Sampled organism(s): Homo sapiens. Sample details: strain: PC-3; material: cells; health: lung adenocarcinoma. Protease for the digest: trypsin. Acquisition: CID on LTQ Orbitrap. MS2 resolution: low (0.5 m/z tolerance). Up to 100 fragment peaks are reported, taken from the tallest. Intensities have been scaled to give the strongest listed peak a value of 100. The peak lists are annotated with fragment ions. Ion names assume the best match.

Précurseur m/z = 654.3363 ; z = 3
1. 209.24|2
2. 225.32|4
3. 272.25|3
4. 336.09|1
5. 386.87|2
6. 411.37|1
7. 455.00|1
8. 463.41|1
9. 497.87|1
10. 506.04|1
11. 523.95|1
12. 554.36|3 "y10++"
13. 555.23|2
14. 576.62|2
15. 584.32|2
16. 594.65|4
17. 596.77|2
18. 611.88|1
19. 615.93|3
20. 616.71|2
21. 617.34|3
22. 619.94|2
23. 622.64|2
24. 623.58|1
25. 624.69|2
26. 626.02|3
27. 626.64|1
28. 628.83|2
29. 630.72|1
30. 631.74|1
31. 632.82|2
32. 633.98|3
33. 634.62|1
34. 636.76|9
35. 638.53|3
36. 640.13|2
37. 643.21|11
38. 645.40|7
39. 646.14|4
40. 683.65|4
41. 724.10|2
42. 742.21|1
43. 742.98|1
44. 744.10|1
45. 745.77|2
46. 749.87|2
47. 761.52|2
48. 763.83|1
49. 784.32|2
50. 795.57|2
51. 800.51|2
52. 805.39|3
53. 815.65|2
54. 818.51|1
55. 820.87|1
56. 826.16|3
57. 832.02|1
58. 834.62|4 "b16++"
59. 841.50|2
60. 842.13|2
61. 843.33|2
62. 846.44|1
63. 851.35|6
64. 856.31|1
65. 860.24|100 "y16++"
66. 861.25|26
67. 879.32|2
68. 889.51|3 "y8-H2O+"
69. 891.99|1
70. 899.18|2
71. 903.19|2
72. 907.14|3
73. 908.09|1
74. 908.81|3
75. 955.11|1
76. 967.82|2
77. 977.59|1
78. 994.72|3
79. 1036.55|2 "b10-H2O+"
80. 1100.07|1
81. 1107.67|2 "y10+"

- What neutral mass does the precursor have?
  That works out to 1959.987 Da: (m/z − 1.00728) × 3.

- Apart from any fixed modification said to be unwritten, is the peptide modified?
  No modifications to list.

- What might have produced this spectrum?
    NKPQSDALLSSHGNAFFK 0.99

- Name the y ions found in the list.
  y10 and y16.

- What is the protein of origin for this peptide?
  Pleckstrin homology domain-containing family G member 4B (PLEKHG4B, Q96PX9), residues 1256 to 1273.

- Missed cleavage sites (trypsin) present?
  No missed cleavages.